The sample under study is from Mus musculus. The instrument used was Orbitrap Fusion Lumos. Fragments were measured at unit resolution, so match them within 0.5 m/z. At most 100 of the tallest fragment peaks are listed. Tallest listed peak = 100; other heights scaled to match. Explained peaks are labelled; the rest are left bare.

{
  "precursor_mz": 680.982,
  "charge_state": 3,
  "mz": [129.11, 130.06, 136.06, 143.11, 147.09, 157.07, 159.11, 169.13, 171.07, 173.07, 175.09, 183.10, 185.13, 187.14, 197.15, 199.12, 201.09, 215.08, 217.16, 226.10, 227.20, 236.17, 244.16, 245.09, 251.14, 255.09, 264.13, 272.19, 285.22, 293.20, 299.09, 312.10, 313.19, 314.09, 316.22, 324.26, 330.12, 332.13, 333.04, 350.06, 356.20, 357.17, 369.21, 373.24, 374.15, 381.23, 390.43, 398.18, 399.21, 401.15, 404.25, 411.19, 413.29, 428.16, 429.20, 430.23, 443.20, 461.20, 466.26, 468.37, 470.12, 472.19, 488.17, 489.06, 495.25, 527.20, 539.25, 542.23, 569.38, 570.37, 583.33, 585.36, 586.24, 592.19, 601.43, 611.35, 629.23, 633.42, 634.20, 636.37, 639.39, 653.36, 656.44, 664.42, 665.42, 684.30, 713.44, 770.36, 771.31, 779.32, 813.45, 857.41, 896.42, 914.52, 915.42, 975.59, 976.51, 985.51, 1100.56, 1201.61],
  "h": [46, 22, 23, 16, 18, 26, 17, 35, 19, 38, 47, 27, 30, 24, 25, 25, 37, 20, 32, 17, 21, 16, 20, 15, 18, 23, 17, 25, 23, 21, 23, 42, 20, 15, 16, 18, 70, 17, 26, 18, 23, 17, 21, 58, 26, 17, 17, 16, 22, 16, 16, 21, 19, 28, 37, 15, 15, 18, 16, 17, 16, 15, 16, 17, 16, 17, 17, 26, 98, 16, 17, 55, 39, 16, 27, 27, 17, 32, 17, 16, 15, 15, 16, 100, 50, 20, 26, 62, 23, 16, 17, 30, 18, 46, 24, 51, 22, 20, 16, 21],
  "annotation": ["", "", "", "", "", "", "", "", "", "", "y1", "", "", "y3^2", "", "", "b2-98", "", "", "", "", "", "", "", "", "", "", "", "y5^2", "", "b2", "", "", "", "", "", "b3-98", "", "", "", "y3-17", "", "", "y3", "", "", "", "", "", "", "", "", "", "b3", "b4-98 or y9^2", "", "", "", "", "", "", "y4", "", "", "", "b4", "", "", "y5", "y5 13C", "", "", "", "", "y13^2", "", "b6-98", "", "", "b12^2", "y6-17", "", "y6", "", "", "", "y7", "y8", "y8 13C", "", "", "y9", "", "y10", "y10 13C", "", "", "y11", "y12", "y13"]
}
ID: S[+79.9663]MEVLSITDAGSGGSPVPTR
Estimated confidence: almost certain
Matched intensity: 34% | Bond coverage: 15 of 19 | From protein: Serine/threonine-protein kinase BRSK1 (Brsk1, Q5RJI5) | Neutral mass: 2039.924 Da | Order not fixed by the main ion series: S1-M2, L5-I7, P18-T19